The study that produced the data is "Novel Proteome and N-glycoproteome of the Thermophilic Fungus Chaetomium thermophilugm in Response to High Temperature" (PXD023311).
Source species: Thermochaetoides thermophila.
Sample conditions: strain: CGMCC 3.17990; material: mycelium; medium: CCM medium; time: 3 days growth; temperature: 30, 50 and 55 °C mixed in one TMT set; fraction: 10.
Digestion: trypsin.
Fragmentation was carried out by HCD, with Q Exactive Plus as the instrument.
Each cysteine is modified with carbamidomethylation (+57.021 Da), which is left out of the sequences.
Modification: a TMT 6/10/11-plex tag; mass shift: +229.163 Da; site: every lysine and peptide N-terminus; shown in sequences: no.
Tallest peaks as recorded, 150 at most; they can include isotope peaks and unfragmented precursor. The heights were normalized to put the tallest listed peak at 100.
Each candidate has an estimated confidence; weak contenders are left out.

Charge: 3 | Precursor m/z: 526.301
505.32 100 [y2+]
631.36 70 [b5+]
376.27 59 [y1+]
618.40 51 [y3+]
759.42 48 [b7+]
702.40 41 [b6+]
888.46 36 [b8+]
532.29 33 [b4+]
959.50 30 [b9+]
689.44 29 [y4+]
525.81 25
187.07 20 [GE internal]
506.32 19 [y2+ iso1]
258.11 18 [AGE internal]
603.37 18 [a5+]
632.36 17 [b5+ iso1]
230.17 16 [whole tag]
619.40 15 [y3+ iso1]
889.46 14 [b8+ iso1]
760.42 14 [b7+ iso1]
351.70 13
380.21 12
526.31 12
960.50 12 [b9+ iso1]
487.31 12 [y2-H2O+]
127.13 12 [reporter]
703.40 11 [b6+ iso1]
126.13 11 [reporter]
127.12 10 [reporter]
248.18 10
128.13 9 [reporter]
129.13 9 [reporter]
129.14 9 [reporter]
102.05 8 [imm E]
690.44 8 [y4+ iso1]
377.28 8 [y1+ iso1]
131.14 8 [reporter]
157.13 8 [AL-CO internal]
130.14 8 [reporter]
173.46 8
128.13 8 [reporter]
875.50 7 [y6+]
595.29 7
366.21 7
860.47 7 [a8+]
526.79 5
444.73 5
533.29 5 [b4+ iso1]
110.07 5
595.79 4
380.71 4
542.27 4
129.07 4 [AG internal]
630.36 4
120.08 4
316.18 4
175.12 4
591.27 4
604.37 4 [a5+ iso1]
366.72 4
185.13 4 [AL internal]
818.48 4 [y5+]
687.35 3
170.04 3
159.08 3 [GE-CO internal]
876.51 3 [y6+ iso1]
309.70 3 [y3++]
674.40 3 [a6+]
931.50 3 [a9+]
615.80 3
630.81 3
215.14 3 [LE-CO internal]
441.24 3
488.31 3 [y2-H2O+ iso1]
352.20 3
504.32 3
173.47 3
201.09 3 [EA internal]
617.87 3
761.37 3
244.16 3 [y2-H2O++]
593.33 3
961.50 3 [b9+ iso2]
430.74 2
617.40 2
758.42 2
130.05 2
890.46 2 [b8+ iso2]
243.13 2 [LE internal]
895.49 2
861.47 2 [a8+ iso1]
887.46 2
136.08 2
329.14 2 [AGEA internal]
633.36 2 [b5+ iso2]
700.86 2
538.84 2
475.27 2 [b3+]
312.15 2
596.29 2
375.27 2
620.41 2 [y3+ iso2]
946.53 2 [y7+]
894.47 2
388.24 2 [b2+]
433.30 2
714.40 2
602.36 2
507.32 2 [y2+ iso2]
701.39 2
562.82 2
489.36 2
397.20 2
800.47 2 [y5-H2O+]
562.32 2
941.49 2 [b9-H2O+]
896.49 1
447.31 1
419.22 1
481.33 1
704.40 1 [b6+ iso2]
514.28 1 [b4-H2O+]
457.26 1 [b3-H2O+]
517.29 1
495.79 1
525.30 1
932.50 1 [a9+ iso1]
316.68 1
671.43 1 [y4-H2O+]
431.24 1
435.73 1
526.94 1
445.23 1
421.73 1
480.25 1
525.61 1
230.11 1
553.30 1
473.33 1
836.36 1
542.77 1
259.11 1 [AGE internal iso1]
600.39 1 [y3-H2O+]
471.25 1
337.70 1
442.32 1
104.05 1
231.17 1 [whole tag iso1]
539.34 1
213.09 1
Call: GTSGVAGEALEK
Reliability: 99%
Not ruled out: none found
Mods: only the fixed ones
Chemical formula: C62[13C]8H119N15[15N]2O23
Matched intensity: 78%
Bond coverage: 10 of 11
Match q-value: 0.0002
Source protein: Thioredoxin-like fold domain-containing protein (CTHT_0051560, G0SDF1)
Position in protein: 217-228
Observed mass: 1575.881 Da